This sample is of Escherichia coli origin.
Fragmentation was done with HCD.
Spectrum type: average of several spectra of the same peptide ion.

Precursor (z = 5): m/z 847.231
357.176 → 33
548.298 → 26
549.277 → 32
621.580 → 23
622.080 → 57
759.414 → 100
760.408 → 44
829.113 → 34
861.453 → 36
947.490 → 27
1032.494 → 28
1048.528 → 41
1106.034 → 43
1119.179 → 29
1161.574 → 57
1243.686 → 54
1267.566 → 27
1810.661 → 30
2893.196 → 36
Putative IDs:
1. MLPNN(deam)KPTATTVTAPVTVPTASTTEPTVSSTSTSTPISTWR	unlikely
2. MLPN(deam)NKPTATTVTAPVTVPTASTTEPTVSSTSTSTPISTWR	unlikely
Peak labels for the leading candidate: y6 at 759.414 | y6 iso1 at 760.408 | y9 at 1048.528 | b17-NH3^2 at 861.453 | int(PTAS) at 357.176 | y4 at 549.277 | y8 at 947.490